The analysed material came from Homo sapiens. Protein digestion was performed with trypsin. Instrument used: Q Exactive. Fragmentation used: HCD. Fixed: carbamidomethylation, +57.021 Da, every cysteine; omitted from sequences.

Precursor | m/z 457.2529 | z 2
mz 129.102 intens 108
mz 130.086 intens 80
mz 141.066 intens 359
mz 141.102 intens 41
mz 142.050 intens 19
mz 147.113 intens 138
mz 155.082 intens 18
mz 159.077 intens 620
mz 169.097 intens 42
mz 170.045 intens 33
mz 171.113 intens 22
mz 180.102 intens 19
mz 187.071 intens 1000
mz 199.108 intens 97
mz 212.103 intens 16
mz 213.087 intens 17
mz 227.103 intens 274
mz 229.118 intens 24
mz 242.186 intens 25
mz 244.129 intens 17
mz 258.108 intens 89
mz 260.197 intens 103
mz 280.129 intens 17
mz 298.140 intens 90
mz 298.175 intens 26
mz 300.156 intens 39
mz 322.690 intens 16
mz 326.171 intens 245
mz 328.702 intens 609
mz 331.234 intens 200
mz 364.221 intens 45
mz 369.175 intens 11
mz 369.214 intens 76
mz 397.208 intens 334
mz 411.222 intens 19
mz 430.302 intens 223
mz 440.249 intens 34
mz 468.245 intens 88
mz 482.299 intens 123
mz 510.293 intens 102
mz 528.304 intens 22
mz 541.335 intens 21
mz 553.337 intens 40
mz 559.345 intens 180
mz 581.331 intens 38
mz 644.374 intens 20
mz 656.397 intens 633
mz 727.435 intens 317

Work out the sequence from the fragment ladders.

A precursor at m/z 457.2529 with charge 2+ means a neutral mass of 912.491 Da.

y series, read from the C-terminus, starting from water plus a proton (19.018):
y1 147.113: +128.095 = K
y2 260.197: +113.084 = L/I
y3 331.234: +71.037 = A
y4 430.302: +99.068 = V
y5 559.345: +129.043 = E
y6 656.397: +97.052 = P
y7 727.435: +71.038 = A
Gap between the last y ion and the whole peptide (MH+): 186.06 = perhaps W, or A + D, or E + G (order unknown)

From a start of one proton (1.007), the b ions read from the N-terminal end:
b(n) 187.071: +186.064 = perhaps W, or A + D, or E + G (order unknown)
b(n) 258.108: +71.037 = A

Partial sequence: <186.064>APEVALK. Any L could be I.

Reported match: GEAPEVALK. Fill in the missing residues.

The gap of 186.064 is GE, calculated 186.064.
Peptide mass: 912.492 Da (calculated).

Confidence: 0.99
Ion assignments: y1 (147.11), y2 (260.20), y3 (331.23), y4 (430.30), y5 (559.35), y6 (656.40), y6^2+ (328.70), y7 (727.44), y7^2+ (364.22), b2 (187.07), b3 (258.11), y1-H2O (129.10), y1-NH3 (130.09), y2-H2O (242.19), y5-H2O (541.34), a2 (159.08), int. AP-CO (141.10), int. AP (169.10), int. VA (171.11), int. PE-CO (199.11), int. PE (227.10), int. EV (229.12), int. EAP-H2O (280.13), int. EAP (298.14), int. EVA (300.16), int. PEV (326.17), int. APEV (397.21), int. PEVAL (510.29)